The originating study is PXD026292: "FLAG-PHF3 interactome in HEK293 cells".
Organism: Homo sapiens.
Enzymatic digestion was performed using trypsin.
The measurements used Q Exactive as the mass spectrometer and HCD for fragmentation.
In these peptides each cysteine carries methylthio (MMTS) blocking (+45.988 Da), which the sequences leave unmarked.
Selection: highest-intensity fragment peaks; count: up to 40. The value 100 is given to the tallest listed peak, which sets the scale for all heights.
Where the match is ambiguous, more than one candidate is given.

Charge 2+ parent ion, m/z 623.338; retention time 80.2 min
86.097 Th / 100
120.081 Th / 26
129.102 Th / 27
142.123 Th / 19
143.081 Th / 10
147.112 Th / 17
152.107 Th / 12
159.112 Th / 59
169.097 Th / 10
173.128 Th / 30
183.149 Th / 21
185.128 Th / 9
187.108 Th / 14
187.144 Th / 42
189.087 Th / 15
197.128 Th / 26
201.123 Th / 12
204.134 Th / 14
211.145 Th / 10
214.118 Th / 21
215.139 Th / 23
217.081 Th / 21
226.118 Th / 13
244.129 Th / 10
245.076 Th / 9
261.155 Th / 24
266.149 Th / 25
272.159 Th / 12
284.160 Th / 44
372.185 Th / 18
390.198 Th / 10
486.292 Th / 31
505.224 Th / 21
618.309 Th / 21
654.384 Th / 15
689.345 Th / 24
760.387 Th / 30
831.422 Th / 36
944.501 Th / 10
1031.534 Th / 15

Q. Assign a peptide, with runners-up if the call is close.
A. LTSLAAALDENK (confident, 99%)

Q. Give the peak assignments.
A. 86.10 (imm. L/I), 129.10 (y1-H2O), 143.08 (internal AA), 147.11 (y1), 173.13 (internal SL-CO), 185.13 (internal LA), 187.14 (a2), 189.09 (internal TS), 197.13 (b2-H2O), 201.12 (internal SL), 214.12 (internal AAA), 215.14 (b2), 217.08 (internal DE-CO), 244.13 (y2-NH3), 245.08 (internal DE), 261.16 (y2), 272.16 (internal SLA), 284.16 (b3-H2O), 372.19 (y3-H2O), 390.20 (y3), 486.29 (b5), 505.22 (y4), 618.31 (y5), 689.35 (y6), 760.39 (y7), 831.42 (y8), 944.50 (y9), 1031.53 (y10)

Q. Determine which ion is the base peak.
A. m/z 86.097 is due to imm. L/I, that is, the immonium ion of leucine or isoleucine.